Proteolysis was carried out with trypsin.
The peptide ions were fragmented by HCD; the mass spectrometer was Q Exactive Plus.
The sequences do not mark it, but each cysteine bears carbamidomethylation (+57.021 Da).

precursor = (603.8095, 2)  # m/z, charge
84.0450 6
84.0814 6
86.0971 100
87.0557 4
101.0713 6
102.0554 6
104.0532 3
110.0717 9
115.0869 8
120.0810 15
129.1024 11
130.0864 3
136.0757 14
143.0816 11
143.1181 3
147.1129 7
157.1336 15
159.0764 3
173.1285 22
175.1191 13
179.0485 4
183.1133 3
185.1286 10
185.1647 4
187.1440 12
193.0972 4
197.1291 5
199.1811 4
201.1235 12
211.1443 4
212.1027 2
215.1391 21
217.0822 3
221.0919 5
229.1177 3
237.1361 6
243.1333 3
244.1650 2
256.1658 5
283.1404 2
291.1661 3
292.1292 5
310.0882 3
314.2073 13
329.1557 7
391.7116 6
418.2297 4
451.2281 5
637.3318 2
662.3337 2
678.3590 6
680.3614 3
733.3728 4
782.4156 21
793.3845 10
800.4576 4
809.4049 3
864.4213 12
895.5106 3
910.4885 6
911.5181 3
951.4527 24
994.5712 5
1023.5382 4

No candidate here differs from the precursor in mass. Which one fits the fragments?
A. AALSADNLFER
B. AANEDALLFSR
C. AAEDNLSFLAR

A fits best. Matches (b and y ions) = 8 for A, 2 for B and 2 for C.

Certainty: confident, 99%
Ions assigned: [(84.0450, "imm. E-H2O"), (86.0971, "imm. L/I"), (87.0557, "imm. N"), (102.0554, "imm. E"), (115.0869, "a2"), (120.0810, "imm. F"), (143.0816, "b2"), (175.1191, "y1"), (256.1658, "b3"), (451.2281, "y3"), (678.3590, "y5"), (793.3845, "y6"), (864.4213, "y7"), (951.4527, "y8")]